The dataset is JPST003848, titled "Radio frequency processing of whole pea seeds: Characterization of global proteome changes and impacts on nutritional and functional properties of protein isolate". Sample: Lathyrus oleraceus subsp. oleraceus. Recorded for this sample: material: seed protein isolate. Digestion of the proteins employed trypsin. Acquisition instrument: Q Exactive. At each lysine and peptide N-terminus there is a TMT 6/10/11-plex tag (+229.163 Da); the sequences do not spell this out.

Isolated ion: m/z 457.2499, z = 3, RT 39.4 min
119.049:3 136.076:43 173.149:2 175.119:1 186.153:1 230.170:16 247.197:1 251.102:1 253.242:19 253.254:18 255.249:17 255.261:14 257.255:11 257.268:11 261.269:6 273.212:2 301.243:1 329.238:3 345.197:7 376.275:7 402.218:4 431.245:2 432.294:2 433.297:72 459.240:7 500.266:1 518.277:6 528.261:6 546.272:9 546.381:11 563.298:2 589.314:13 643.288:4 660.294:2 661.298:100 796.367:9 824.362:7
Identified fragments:
376.275 → y(1)
433.297 → y(2)
546.381 → y(3)
345.197 → b(1)
402.218 → b(2)
459.240 → b(3)
546.272 → b(4)
661.298 → b(5)
824.362 → b(6)
528.261 → b(4)-H2O
643.288 → b(5)-H2O
431.245 → a(3)
518.277 → a(4)
796.367 → a(6)
136.076 → immonium Y
230.170 → cleaved tag
Top candidate: DGGSDYLGK - 0.99
Calculated mass: 1368.7291 Da | Precursor mass error: -0.9 ppm | Intensity explained: 70% | Cleavages seen: 8 of 8 | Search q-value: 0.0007 | Precursor neutral mass: 1368.728 Da | Residues the ladder does not order: none